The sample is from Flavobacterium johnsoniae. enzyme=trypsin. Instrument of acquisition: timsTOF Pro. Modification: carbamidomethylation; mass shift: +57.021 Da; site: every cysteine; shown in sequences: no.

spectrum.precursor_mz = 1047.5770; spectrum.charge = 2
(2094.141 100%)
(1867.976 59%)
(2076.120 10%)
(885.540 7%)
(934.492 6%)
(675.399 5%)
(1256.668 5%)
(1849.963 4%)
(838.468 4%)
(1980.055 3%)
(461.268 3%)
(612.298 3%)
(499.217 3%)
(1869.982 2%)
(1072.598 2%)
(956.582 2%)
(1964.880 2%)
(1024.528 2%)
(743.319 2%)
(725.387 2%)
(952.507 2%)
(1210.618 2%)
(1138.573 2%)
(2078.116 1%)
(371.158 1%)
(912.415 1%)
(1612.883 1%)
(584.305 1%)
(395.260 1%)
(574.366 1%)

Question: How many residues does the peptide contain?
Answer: It has 20 residues.

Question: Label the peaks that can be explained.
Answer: 461.268 -> y4; 574.366 -> y5 +L; 675.399 -> y6 +T; 885.540 -> y8 +PI; 956.582 -> y9 +A; 1256.668 -> y12 +NAD; 1612.883 -> y15 +DQL; 1867.976 -> y18 +PAS; 934.492 -> y18(2+); 395.260 -> b4; 725.387 -> b7 +SDQ; 838.468 -> b8 +L; 952.507 -> b9 +N; 1138.573 -> b11 +AD; 1849.963 -> y18-H2O; 2094.141 -> prec; 371.158 -> PASD internal; 499.217 -> PASDQ internal; 612.298 -> PASDQL internal

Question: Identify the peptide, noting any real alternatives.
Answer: LLPASDQLNADAPITLNSLK
Conf.: 0.99

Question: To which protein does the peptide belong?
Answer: Uroporphyrinogen-III synthase (SAMN05444388_11178, A0A1M7EYF5), residues 133 to 152; it is shared, with other genes numbering 1.